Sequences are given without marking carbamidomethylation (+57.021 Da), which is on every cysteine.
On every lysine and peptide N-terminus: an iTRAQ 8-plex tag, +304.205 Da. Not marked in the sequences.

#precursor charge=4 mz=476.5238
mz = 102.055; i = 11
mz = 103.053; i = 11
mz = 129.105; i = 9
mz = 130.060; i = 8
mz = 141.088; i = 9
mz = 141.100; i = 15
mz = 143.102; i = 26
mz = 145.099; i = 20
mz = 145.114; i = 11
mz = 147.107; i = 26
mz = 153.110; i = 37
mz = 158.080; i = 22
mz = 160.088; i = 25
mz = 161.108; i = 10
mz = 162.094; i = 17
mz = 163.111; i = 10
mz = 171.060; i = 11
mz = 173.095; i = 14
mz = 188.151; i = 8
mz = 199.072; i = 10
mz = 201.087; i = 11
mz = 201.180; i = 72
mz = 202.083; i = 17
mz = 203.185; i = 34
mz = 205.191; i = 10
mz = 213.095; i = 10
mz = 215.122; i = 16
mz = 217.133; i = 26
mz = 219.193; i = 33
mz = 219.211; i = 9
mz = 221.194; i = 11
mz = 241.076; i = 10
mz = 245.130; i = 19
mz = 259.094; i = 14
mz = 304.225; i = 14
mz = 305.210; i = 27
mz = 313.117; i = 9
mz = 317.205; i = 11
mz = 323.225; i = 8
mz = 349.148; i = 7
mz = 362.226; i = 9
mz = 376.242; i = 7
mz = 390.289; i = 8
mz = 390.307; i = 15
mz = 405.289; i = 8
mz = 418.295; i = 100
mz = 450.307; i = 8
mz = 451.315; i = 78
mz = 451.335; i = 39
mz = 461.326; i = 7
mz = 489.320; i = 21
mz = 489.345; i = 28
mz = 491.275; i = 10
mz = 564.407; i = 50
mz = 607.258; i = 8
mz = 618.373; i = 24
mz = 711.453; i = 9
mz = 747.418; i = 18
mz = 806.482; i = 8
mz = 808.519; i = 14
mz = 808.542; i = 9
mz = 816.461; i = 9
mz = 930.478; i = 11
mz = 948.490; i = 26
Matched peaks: 451.315: y1+ +K, 808.519: y4+ +PFI, 418.295: b1+ +I, 618.373: b3+ +AE, 747.418: b4+ +E, 948.490: b6+ +SN, 930.478: b6-H2O+, 349.148: internal SNF, 102.055: imm. E, 305.210: cleaved tag
Matches:
#1 IAEESNFPFIK [0.99]
Chemical formula: C75[13C]14H139N19[15N]2O24
Monoisotopic mass: 1902.0712 Da
Mass error: -2.7 ppm
Intensity explained: 26%
Bond coverage: 6 of 10
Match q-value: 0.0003
Protein match: Vesicle-fusing ATPase (Nsf, P46460)
Organism: Mus musculus
Neutral mass: 1902.066 Da
Stretches of unproven order: A2-E3, S5-N6, P8-I10

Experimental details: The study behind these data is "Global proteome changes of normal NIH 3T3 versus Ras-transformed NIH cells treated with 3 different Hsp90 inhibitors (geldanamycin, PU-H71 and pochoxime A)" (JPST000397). This sample is of Mus musculus origin. Sample details: material: cultured fibroblast cells; time: 24 h treatment; medium: DMEM with 10% fetal bovine serum; mixed in run: normal NIH-3T3 and Ras-transformed NIH-3T3 cells treated with vehicle (DMSO), geldanamycin, PU-H71 or pochoxime A. The proteins underwent trypsin digestion. Which instrument? TripleTOF 5600.